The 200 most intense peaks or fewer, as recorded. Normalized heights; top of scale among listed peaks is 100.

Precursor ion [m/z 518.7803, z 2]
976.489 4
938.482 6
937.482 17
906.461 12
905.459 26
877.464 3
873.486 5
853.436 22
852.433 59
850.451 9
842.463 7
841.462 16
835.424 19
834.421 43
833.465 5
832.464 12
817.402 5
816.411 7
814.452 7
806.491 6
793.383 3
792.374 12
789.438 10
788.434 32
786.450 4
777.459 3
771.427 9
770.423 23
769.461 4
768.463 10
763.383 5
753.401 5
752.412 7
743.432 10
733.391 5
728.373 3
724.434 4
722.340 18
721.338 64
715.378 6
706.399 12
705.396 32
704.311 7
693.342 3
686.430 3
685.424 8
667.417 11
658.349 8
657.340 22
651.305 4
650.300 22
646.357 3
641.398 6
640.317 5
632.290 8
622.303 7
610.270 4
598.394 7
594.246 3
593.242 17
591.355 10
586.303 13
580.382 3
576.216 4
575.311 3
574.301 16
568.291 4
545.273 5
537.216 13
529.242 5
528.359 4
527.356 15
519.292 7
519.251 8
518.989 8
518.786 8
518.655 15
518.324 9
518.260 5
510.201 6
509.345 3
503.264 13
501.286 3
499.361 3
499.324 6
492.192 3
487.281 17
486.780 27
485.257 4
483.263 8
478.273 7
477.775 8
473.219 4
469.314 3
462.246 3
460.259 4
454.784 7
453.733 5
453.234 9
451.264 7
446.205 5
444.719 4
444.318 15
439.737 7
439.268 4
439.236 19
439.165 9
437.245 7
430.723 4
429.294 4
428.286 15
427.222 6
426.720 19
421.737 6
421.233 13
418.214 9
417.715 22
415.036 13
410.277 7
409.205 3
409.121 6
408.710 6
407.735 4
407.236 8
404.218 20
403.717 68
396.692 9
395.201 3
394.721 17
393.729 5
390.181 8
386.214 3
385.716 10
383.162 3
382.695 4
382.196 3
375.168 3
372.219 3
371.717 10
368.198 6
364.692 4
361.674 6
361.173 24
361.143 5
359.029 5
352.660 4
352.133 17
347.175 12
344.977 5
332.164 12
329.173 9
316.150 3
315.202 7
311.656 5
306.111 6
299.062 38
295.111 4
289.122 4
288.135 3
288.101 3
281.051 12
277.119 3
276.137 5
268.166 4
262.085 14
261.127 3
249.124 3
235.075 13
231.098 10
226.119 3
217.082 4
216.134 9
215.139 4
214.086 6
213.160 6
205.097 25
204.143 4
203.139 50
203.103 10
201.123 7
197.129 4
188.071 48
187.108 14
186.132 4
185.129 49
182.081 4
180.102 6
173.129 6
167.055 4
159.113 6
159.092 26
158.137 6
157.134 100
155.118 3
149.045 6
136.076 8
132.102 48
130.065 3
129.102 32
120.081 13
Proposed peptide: VSKIVASM(+15.99)W
ID confidence: high, 90%
Chemical formula: C47H77N11O13S | Monoisotopic mass: 1035.5423 Da | Mass error: +3.6 ppm | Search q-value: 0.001 | Order not shown by the fragments: none
Fragment assignments:
y1 205.097
y2 352.133
y3 439.165
y4 510.201
y7 850.451
y8 937.482
b2 187.108
b3 315.202
b4 428.286
b5 527.356
b6 598.394
b7 685.424
b8 832.464
y2-CH4SO 288.135
y3-CH4SO 375.168
y4-CH4SO 446.205
y4-H2O 492.192
y5-CH4SO 545.273
y7-CH4SO 786.450
y8-CH4SO 873.486
b4-H2O 410.277
b5-H2O 509.345
b6-H2O 580.382
b7-H2O 667.417
b8-CH4SO 768.463
b8-H2O 814.452
a2 159.113
a5 499.361
precursor-CH4SO 2+ 486.780
imm(W) 159.092
b4 M+1 429.294
precursor-CH4SO 2+ M+1 487.281
b5 M+1 528.359
b7 M+1 686.430
b8-CH4SO M+1 769.461
b8 M+1 833.465
y8 M+1 938.482

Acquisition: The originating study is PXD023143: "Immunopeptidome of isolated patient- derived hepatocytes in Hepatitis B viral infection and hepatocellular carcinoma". Material from Homo sapiens was analysed. These peptides were analyzed without prior protease digestion. Fragmentation: HCD; instrument: Orbitrap Fusion Lumos.